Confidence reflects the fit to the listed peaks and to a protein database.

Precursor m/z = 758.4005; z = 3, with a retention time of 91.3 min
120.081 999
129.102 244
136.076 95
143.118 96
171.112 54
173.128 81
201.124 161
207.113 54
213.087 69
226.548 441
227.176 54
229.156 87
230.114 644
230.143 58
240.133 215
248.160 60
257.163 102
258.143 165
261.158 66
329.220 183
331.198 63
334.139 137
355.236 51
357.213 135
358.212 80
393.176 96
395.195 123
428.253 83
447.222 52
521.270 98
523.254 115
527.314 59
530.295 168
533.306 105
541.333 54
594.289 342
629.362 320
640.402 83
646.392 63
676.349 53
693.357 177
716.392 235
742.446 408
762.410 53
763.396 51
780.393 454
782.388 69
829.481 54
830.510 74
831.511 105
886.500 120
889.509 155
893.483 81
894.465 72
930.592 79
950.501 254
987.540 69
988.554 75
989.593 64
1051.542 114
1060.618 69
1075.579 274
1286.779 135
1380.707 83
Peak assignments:
248.160: y(2)
395.195: y(3)
523.254: y(4)
594.289: y(5)
693.357: y(6)
780.393: y(7)
893.483: y(8)
950.501: y(9)
1051.542: y(10)
530.295: b(5)
629.362: b(6)
742.446: b(7)
889.509: b(8)
1075.579: b(10)
1380.707: b(13)
129.102: y(1)-H2O
331.198: y(3)-CH4SO
716.392: y(7)-CH4SO
829.481: y(8)-CH4SO
886.500: y(9)-CH4SO
987.540: y(10)-CH4SO
143.118: int. GL-CO
171.112: int. GL
173.128: int. SL-CO
201.124: int. SL
240.133: int. GLS-H2O
258.143: int. GLS
261.158: int. LF
334.139: int. FAD
357.213: int. GLSV
447.222: int. LFAD
120.081: imm F
Best match: KNSSLVLFADFTGLSVAQM[Oxidation]TK (confidence 0.99)
Mods: oxidation on M19
Molecular formula: C101H165N25O32S
Monoisotopic mass: 2272.1773 Da
Precursor error: +1.0 ppm
Protein match: Large ribosomal subunit protein uL10 (rplJ, A0ABX5QU46)
Protein positions: 19-39
Order not shown by the fragments: K1-L5, A9-D10, T20-K21

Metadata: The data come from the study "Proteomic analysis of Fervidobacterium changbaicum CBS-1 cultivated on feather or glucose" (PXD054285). Sample organism: Fervidobacterium changbaicum. Sample details: strain: CBS-1; genome: CP026721. Proteins were cut into peptides with trypsin. Measurements were performed with Orbitrap Exploris 480 as the instrument.